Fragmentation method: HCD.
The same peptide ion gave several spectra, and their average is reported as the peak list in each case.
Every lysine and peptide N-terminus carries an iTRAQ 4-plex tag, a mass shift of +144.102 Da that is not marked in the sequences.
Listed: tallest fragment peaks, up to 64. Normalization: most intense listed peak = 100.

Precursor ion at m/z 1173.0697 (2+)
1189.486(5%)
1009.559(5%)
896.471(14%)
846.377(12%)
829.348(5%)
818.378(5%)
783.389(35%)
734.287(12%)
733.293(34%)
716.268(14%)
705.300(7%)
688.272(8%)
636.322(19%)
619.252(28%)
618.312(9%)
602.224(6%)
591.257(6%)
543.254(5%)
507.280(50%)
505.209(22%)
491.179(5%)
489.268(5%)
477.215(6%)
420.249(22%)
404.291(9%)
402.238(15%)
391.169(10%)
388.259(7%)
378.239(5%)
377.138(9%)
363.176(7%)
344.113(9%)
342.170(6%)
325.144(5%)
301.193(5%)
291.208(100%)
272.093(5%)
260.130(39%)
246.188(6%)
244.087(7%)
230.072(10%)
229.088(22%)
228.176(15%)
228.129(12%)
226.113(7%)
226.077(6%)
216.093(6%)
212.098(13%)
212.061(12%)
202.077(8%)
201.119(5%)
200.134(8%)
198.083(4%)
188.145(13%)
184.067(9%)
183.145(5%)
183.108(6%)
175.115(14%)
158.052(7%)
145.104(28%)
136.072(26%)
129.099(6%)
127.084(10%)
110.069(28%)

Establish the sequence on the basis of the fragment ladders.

Precursor at m/z 1173.0697 and 2+, hence neutral mass 2344.125 Da.

Series: y; read from: C-terminus; start: water plus a proton (19.018):
y1 291.208: +272.190 = K(+144.10)
y2 420.249: +129.041 = E
y3 507.280: +87.031 = S
y4 636.322: +129.042 = E
y5 783.389: +147.067 = F
y6 896.471: +113.082 = L/I
y7 1009.559: +113.088 = L/I
Between the last y ion and the whole peptide (MH+): 1335.57 = a stretch that the mass alone does not identify

b ladder, starting at 1.007 for a proton, read from the N-terminus:
b1 260.130: +259.123 = D with the terminal +144.10
b2 391.169: +131.039 = M
b3 505.209: +114.040 = N
b4 619.252: +114.043 = N
b5 733.293: +114.041 = N
b6 846.377: +113.084 = L/I
b? 1189.486: +343.109 = a stretch that the mass alone does not identify

Joining the ladders at b 1189.486 and y 1009.559: 147.09 = F

Combined: DMNNNL(343.109 Da)FLLFESEK. These steps give only the mass of each gap. Any L could be I.

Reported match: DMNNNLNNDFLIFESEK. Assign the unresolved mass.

- NND: calculated 343.113, observed 343.109
The whole peptide comes to 2344.125 Da, against 2344.125 measured.

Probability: 99%
Fragment matches: 145.10 [intact tag] | 200.13 [internal NL-CO] | 202.08 [internal ND-CO] | 228.13 [internal NL] | 229.09 [internal NN] | 230.07 [internal ND] | 260.13 [b1] | 291.21 [y1] | 342.17 [internal NNL] | 344.11 [internal NND] | 363.18 [a2] | 377.14 [internal NDF] | 391.17 [b2] | 402.24 [y2-H2O] | 420.25 [y2] | 477.22 [a3] | 489.27 [y3-H2O] | 491.18 [internal NNDF] | 505.21 [b3] | 507.28 [y3] | 591.26 [a4] | 602.22 [b4-NH3] | 618.31 [y4-H2O] | 619.25 [b4] | 636.32 [y4] | 705.30 [a5] | 716.27 [b5-NH3] | 733.29 [b5] | 734.29 [b5 isotope] | 783.39 [y5] | 818.38 [a6] | 829.35 [b6-NH3] | 846.38 [b6] | 896.47 [y6] | 1009.56 [y7] | 1189.49 [b9]